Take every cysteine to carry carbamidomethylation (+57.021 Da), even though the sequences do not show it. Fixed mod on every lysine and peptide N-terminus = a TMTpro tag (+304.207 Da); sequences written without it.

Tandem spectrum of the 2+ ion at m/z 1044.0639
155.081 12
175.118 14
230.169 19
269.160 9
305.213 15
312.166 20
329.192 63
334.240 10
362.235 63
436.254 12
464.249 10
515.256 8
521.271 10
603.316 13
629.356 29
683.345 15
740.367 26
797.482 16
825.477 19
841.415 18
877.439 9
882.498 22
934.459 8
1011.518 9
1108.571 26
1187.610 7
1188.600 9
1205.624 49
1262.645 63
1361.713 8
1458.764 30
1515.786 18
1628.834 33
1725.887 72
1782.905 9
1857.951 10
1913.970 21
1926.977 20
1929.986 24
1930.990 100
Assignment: GPP(ox)GPVGPPGLTGPAGEPGR (confidence 90%)
Modifications: oxidation on P3; Precursor error: +0.0 ppm; Cleavages seen: 15 of 19; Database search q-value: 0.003; Protein match: Collagen alpha-1(II) chain (Col2a1, P28481); Organism: Mus musculus; Observed mass: 2086.113 Da; Order taken from the database: G10-L11, P14-A15, G16-E17, P18-G19
Peaks accounted for:
y1: 175.118
y3: 329.192
y5: 515.256
y7: 683.345
y8: 740.367
y9: 841.415
y11: 1011.518
y12: 1108.571
y13: 1205.624
y13^2+: 603.316
y14: 1262.645
y15: 1361.713
y16: 1458.764
y17: 1515.786
y18: 1628.834
y19: 1725.887
b1: 362.235
b4: 629.356
b6: 825.477
b7: 882.498
y3-NH3: 312.166
y13-H2O: 1187.610
y13-NH3: 1188.600
a1: 334.240
a6: 797.482
int GP: 155.081
int PP(ox)GPV: 464.249
int PP(ox)GPVG: 521.271
whole tag: 305.213

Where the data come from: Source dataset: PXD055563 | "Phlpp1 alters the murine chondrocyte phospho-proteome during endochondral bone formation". Taxon: Mus musculus. The enzyme used for digestion was trypsin. Source instrument: Orbitrap Fusion Lumos.